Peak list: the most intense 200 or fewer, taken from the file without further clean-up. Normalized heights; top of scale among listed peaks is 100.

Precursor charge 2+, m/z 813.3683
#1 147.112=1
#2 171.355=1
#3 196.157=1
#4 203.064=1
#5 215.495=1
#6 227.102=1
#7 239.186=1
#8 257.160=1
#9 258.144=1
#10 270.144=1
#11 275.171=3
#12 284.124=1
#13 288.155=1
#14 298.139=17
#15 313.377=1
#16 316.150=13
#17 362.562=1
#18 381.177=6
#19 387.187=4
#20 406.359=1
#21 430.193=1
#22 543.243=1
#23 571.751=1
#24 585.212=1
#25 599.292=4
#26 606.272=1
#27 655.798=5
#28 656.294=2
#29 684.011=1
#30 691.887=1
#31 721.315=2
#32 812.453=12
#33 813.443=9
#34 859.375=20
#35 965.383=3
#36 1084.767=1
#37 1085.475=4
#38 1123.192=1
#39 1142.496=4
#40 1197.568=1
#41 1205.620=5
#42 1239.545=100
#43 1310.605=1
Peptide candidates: {"DSLAPGPEPQDEDQK": 0.99}
Modifications: none
Elemental formula: C67H104N18O29
Error: +0.2 ppm
Intensity explained: 80%
Backbone bonds with an ion: 8 of 14
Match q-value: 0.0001
From protein: Rho guanine nucleotide exchange factor 10 (ARHGEF10, O15013)
Protein's organism: Homo sapiens
Measured neutral mass: 1624.722 Da
What each peak is: 147.112: y1 | 203.064: b2 | 227.102: internal-PE | 257.160: y2-H2O | 258.144: y2-NH3 | 275.171: y2 | 284.124: internal-GPE | 288.155: a3 | 298.139: b3-H2O | 316.150: b3 | 381.177: internal-PGPE | 387.187: b4 | 430.193: y7++ | 543.243: y9++ | 571.751: y10++ | 585.212: internal-PQDED | 655.798: y12++ | 656.294: y12++ 13C | 859.375: y7 | 1085.475: y9 | 1142.496: y10 | 1239.545: y11

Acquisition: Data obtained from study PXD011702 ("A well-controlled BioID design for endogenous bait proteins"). The sample was sourced from Homo sapiens. Recorded for this sample: strain: HCT116; material: cells; treatment: doxorubicin and biotin; dose: doxorubicin 1 µM; biotin 50 µM; time: 24 h; medium: McCoy's 5A with dialyzed FBS; extract: streptavidin enrichment of biotinylated proteins. Proteins were cut into peptides with trypsin. Measured on Q Exactive. Note that fragments of known charge are reported as if singly charged.